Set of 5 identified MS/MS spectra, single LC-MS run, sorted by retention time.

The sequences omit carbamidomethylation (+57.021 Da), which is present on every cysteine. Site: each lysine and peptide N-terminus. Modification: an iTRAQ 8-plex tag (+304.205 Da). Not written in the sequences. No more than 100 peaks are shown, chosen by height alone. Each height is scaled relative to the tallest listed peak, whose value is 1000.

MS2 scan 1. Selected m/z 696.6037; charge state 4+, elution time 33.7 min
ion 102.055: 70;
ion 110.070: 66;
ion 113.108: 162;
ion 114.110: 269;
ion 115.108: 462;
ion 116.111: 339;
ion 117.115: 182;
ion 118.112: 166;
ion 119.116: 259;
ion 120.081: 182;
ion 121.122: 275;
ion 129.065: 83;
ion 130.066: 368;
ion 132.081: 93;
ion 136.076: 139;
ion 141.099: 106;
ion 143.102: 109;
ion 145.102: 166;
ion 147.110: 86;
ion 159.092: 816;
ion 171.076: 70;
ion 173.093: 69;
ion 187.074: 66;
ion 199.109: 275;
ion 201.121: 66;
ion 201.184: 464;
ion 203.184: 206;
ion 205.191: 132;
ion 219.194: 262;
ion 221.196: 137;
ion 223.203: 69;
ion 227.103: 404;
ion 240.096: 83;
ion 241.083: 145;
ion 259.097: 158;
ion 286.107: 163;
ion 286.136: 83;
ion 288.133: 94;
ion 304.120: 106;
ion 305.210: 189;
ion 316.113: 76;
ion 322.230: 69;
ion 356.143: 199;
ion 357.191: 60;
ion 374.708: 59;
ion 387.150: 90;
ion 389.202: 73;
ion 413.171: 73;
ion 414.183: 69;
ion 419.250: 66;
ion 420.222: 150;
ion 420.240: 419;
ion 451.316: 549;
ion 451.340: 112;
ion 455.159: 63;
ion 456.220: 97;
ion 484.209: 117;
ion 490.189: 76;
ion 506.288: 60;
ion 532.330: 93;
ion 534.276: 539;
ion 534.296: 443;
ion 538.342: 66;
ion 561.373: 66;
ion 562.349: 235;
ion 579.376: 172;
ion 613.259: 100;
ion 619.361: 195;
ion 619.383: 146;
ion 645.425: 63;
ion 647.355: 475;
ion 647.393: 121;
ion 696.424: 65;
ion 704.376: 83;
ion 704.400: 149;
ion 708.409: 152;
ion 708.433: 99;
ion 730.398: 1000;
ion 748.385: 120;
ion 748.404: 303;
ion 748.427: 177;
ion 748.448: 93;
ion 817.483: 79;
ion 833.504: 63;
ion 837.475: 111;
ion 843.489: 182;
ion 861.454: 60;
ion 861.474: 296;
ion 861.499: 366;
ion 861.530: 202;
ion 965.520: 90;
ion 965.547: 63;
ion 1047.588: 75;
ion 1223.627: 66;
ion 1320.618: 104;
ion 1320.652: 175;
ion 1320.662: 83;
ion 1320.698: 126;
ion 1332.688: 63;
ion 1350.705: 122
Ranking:
  DNLTLWTSDIPEEGAEEQK (confident)
Monoisotopic mass: 2782.4122 Da
Explained intensity: 51%
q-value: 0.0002
Taxon: Arachis hypogaea
Peak identities:
730.398	b4-H2O+
159.092	imm(W)
451.316	y1+
534.276	b2+
647.355	b3+
115.108	tag reporter
420.240	b1+
861.499	b5+
116.111	tag reporter
748.404	b4+
121.122	tag reporter
114.110	tag reporter
119.116	tag reporter
562.349	y2-NH3+
356.143	PEE internal
619.361	a3+
305.210	cleaved tag
117.115	tag reporter
843.489	b5-H2O+
579.376	y2+
118.112	tag reporter
113.108	tag reporter
708.409	y3+
1350.705	b9+
837.475	y4+
965.520	y6+
387.150	EEQ internal
1320.662	y9+
316.113	EEG internal
490.189	WTSD internal
1047.588	b6+
102.055	imm(E)
1223.627	y8+
1332.688	b9-H2O+
833.504	a5+
506.288	a2+

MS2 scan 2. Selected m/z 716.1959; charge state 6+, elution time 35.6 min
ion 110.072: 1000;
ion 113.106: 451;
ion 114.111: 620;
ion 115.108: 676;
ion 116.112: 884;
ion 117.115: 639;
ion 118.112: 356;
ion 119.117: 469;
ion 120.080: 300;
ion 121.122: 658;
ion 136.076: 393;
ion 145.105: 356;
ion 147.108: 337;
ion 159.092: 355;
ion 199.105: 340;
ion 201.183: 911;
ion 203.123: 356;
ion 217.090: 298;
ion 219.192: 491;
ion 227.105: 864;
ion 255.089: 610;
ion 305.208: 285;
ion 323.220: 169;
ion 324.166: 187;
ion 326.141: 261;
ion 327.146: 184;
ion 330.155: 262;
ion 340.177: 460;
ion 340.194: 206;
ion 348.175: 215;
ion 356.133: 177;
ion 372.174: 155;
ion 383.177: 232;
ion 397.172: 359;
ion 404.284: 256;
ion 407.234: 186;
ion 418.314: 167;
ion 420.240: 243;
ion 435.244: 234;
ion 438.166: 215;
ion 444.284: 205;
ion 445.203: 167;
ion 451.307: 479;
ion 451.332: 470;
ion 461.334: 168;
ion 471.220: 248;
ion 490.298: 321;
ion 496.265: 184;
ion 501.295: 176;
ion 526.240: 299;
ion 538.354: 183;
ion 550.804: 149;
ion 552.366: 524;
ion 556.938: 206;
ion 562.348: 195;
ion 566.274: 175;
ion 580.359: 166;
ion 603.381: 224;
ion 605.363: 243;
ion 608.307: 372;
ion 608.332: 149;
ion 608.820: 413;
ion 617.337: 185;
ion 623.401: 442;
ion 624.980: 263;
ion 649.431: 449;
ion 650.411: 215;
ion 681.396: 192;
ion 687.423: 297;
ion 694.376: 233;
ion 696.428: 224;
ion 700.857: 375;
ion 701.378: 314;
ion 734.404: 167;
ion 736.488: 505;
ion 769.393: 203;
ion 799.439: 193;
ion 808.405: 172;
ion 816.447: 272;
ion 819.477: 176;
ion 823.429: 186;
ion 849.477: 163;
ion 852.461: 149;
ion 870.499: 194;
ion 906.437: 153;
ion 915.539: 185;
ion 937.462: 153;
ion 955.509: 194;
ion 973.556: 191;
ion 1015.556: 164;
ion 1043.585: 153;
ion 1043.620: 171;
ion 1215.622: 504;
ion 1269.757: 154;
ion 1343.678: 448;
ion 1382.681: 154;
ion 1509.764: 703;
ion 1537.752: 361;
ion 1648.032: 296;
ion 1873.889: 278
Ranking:
  RPEEVGAGDQGHMFGYATDETPELMPLSHVLATK (probable)
Monoisotopic mass: 4291.1503 Da
Explained intensity: 41%
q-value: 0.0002
Peak identities:
110.072	imm(H)
116.112	tag reporter
1509.764	a12+
115.108	tag reporter
121.122	tag reporter
117.115	tag reporter
114.111	tag reporter
552.366	y2+
736.488	y4+
1215.622	b9+
119.117	tag reporter
113.106	tag reporter
1343.678	b10+
623.401	y3+
136.076	imm(Y)
700.857	b11++
608.307	b9++
1537.752	b12+
118.112	tag reporter
816.447	b4+
624.980	b15+++
556.938	b13+++
769.393	b12++
870.499	y13++
955.509	b6-NH3+
799.439	b4-NH3+
324.166	SHV internal
1269.757	y9+
1382.681	b11-H2O+
1043.585	b7+
550.804	b8++

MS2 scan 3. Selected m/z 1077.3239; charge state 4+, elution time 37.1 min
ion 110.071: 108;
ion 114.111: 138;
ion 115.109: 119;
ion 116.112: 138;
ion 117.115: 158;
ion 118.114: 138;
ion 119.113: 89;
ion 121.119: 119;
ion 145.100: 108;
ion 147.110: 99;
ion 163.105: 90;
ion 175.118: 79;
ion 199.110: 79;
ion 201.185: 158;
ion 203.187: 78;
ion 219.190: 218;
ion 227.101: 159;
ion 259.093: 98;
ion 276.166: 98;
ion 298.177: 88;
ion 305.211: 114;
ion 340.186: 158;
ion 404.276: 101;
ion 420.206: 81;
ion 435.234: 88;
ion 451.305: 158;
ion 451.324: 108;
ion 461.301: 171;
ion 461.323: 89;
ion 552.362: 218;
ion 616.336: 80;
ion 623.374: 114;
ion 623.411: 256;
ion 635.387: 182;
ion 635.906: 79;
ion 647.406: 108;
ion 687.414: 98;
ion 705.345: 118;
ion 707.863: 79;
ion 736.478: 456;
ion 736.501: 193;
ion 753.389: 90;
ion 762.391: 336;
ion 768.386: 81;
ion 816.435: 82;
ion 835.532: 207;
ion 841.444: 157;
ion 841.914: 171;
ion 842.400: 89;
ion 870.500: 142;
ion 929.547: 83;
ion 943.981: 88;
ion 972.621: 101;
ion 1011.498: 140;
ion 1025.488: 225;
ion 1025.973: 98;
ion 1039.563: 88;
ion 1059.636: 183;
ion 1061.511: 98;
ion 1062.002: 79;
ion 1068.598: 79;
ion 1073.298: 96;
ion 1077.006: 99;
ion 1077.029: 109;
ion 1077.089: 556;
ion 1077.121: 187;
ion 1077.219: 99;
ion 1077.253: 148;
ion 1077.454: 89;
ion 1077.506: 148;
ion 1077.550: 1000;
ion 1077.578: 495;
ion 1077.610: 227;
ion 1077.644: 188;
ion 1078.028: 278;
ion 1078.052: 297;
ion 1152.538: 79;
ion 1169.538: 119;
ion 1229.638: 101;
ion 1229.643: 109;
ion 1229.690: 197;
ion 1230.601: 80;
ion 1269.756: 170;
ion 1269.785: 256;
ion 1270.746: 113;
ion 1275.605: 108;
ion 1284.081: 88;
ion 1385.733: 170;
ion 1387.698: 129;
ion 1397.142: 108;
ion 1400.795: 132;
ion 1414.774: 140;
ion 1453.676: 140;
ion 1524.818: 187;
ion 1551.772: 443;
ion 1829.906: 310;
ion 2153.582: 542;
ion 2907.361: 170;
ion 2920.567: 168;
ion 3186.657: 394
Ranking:
  RPEEIGAGDQGHMFGYATDETPELMPLSHVLATK (confident)
Monoisotopic mass: 4305.1660 Da
Explained intensity: 37%
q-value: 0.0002
Taxon: Arachis hypogaea
Peak identities:
2153.582	prec++
736.478	y4+
1551.772	b12+
1829.906	b14+
1269.785	y9+
623.411	y3+
1025.488	b16++
552.362	y2+
1059.636	y7+
635.387	y9++
841.914	b13++
117.115	tag reporter
340.186	PEL internal
870.500	y13++
1453.676	b24++
114.111	tag reporter
116.112	tag reporter
118.114	tag reporter
1400.795	y10+
121.119	tag reporter
115.109	tag reporter
305.211	cleaved tag
1229.643	b9+
110.071	imm(H)
451.324	y1+
1397.142	b23++
972.621	y6+
687.414	b3+
461.323	b1+
119.113	tag reporter
298.177	PLS internal
435.234	PLSH internal
1039.563	b7-H2O+
1284.081	b21++
929.547	b5+
816.435	b4+
707.863	b11++

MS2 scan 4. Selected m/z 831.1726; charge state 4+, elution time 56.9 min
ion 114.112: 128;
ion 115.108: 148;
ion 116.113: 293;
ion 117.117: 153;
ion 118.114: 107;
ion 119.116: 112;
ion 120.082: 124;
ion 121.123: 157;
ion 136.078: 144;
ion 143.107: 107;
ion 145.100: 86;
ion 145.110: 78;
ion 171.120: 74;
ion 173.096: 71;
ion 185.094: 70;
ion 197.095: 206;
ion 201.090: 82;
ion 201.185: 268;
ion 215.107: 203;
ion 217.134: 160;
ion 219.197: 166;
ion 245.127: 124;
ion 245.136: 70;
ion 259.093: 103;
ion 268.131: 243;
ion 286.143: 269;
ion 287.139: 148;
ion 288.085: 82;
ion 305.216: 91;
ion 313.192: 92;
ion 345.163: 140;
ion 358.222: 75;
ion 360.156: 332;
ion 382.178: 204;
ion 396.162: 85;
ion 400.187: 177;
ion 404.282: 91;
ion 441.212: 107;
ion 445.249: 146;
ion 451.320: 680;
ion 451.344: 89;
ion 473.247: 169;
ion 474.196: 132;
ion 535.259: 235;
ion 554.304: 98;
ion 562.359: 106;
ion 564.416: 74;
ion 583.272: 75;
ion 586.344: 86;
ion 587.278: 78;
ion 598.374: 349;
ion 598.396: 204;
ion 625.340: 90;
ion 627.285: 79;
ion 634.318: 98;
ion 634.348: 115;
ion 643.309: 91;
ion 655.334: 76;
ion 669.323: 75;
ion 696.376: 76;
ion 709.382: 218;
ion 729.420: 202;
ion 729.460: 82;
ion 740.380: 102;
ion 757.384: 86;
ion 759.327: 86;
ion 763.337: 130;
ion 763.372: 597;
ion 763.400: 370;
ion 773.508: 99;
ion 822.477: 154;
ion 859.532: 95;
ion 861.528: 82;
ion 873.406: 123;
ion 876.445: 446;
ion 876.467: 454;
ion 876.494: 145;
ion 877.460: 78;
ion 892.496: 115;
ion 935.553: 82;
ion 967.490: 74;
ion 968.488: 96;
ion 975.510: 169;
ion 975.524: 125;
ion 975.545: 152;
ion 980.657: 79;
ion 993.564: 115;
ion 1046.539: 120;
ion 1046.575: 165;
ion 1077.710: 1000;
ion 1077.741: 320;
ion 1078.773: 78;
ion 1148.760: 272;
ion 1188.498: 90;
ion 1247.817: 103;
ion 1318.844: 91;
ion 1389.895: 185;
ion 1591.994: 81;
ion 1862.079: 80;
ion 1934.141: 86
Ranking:
  DDVELVAVNDPFISTDYMTYMFK (probable)
Monoisotopic mass: 3320.6446 Da
Explained intensity: 26%
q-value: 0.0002
Peak identities:
451.320	y1+
763.372	b4+
876.467	b5+
116.113	tag reporter
535.259	b2+
598.396	y2+
729.420	y3+
1046.575	b7+
117.117	tag reporter
115.108	tag reporter
136.078	imm(Y)
114.112	tag reporter
975.524	b6+
634.348	b3+
892.496	y4+
119.116	tag reporter
118.114	tag reporter
305.216	cleaved tag

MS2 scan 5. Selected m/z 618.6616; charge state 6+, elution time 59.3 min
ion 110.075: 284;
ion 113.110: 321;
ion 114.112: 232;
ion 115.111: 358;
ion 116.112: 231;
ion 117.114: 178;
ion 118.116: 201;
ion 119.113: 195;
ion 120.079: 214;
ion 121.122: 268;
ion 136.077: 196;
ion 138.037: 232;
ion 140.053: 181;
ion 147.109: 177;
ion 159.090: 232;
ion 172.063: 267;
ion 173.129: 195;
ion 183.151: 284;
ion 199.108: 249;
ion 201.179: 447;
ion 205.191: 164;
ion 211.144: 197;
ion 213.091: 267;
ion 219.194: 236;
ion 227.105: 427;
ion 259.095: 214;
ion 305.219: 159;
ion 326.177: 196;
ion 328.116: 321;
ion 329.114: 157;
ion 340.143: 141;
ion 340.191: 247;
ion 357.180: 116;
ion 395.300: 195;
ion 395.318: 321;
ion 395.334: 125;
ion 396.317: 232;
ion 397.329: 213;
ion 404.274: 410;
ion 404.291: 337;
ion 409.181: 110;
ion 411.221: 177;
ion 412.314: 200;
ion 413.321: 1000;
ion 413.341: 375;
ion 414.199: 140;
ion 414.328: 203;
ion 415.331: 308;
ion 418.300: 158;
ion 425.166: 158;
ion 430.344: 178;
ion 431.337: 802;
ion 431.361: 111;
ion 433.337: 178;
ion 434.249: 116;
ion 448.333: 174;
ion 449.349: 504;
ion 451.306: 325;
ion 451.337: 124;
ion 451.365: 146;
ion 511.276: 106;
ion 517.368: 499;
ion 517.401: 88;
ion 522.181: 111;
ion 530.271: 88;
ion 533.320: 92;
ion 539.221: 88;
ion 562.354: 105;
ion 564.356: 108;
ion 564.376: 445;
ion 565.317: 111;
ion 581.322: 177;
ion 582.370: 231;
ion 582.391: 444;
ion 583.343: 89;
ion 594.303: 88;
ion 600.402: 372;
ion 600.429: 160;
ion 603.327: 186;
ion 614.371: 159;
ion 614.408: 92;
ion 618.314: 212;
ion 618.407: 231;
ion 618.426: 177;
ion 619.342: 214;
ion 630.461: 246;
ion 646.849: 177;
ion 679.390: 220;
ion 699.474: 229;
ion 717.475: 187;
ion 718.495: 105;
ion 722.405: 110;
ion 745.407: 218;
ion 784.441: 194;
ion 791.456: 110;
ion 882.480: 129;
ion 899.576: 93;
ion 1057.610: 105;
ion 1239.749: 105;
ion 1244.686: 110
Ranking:
  VLLSICSLLTDPNPDDPLM(ox)PEIAHMYK (probable)
Monoisotopic mass: 3705.9281 Da
Explained intensity: 20%
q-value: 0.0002
Peak identities:
517.368	b2+
404.274	b1+
115.111	tag reporter
113.110	tag reporter
121.122	tag reporter
630.461	b3+
114.112	tag reporter
116.112	tag reporter
699.474	b4-H2O+
745.407	y3+
118.116	tag reporter
136.077	imm(Y)
119.113	tag reporter
717.475	b4+
117.114	tag reporter
646.849	y8++
614.371	y2+
882.480	y4+

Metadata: The sample was sourced from Arachis hypogaea. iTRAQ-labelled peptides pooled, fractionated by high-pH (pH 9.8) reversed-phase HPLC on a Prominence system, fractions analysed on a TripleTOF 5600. Sample details: run type: fraction series; material: shell; extract: high-pH reversed-phase peptide fraction; itraq channels: mixed treatment conditions. Digested with trypsin. MS/MS acquired on TripleTOF 5600.